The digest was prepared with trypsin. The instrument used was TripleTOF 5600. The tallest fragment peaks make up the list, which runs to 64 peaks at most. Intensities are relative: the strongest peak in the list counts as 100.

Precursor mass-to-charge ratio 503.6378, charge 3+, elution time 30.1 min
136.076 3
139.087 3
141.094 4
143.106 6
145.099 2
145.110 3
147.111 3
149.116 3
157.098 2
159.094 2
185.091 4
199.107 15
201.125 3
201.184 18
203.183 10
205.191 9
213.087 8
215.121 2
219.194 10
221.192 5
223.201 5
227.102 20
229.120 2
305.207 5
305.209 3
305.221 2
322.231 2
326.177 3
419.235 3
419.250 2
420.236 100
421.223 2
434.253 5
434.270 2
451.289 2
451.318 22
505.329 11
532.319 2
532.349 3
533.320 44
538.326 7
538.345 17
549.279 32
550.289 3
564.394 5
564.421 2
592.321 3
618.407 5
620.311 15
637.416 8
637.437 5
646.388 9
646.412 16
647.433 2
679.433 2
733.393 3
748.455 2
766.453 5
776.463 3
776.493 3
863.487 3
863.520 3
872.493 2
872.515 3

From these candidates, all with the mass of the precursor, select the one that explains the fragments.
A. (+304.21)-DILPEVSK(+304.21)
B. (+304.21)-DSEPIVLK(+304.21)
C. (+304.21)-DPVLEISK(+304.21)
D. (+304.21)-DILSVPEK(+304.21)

Candidate A. Match counts for b and y ions: 9 for A, 3 for B, 3 for C and 6 for D.

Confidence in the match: firm
Assigned peaks:
199.107,int(PE-CO)
227.102,int(PE)
305.209,whole tag
420.236,b1
451.318,y1
505.329,a2
533.320,b2
538.345,y2
618.407,a3
637.416,y3
646.412,b3
748.455,y4-H2O
766.453,y4
863.520,y5
872.493,b5